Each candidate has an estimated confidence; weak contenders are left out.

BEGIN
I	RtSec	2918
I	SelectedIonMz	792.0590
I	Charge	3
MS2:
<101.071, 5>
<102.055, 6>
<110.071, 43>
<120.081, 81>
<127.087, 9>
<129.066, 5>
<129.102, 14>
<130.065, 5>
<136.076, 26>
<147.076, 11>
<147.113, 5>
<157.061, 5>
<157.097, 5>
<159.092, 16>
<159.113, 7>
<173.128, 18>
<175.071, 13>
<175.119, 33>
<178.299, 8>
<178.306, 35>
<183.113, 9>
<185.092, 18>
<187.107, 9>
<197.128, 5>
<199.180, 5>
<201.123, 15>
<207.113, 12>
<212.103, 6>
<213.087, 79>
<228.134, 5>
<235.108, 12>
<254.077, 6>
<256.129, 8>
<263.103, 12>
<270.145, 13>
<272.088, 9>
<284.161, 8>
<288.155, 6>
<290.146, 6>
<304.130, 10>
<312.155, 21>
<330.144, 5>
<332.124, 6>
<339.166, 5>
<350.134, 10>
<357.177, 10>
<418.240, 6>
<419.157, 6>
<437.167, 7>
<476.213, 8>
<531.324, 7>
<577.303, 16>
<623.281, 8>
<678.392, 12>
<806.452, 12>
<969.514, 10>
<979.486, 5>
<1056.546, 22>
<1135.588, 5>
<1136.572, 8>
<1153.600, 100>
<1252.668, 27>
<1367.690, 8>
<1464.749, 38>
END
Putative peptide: SSFDSSVTVPDVPSYQFIKDR, secure
Modifications: none
Chemical formula: C106H160N26O36
Error: +2.7 ppm
Bonds covered: 14 of 20
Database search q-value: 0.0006
Measured neutral mass: 2373.155 Da
Residues whose order the peaks leave open: F3-D4, S5-V9
Fragment assignments:
  101.071 Imm-Q
  120.081 Imm-F
  136.076 Imm-Y
  147.076 a2+
  157.061 b2-H2O+
  157.097 internal-PS-CO
  159.113 internal-SV-CO
  173.128 internal-VT-CO
  175.071 b2+
  175.119 y1+
  183.113 internal-VT-H2O
  185.092 internal-PS
  187.107 internal-SV
  197.128 internal-VP
  201.123 internal-VT
  207.113 internal-SF-CO
  213.087 internal-PD
  235.108 internal-SF
  263.103 internal-FD
  270.145 internal-SVT-H2O
  284.161 internal-VPS
  288.155 internal-SVT
  290.146 y2+
  304.130 b3-H2O+
  312.155 internal-VPD
  332.124 internal-SFD-H2O
  350.134 internal-SFD
  418.240 y3+
  419.157 b4-H2O+
  437.167 b4+
  476.213 internal-PSYQ
  531.324 y4+
  577.303 y9++
  623.281 internal-PSYQF
  678.392 y5+
  806.452 y6+
  969.514 y7+
  1056.546 y8+
  1135.588 y9-H2O+
  1136.572 y9-NH3+
  1153.600 y9+
  1252.668 y10+
  1367.690 y11+
  1464.749 y12+

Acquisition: Derived from Scylla paramamosain. Digest: trypsin. MS instrument: Orbitrap Fusion Lumos | fragmentation: HCD.